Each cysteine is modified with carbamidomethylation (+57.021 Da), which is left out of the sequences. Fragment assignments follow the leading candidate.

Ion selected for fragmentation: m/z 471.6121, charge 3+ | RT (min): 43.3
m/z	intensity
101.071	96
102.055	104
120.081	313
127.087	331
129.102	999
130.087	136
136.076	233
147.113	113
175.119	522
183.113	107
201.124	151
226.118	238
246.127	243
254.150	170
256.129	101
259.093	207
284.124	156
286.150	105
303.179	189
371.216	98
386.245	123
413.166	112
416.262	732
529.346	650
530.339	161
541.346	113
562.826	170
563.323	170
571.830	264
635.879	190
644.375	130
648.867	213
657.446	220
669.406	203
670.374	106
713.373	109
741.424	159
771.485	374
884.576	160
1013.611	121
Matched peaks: [(175.119, "y1"), (303.179, "y2"), (416.262, "y3"), (529.346, "y4"), (657.446, "y5"), (771.485, "y6"), (386.245, "y6++"), (884.576, "y7"), (1013.611, "y8"), (571.830, "y9++"), (286.150, "y2-NH3"), (562.826, "y9-H2O++"), (563.323, "y9-NH3++"), (648.867, "y10-NH3++"), (254.150, "b2-NH3"), (127.087, "b2-H2O++"), (256.129, "b4-H2O++"), (259.093, "internal-EE"), (101.071, "immonium Q"), (102.055, "immonium E")]
Peptide call: VK[Carbamyl]EEINKIIQR
Chance of being right: 50%
Other contenders: [Carbamyl]-VKEEINKIIQR (prob. 40%)
The fragments leave the site open.
From protein: K Homology domain-containing protein (DPMN_150610, A0A9D4FE32)

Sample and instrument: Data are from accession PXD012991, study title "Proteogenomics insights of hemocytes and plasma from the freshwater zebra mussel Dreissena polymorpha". The sample derives from Dreissena polymorpha. Enzyme: trypsin. Instrument of acquisition: Q Exactive.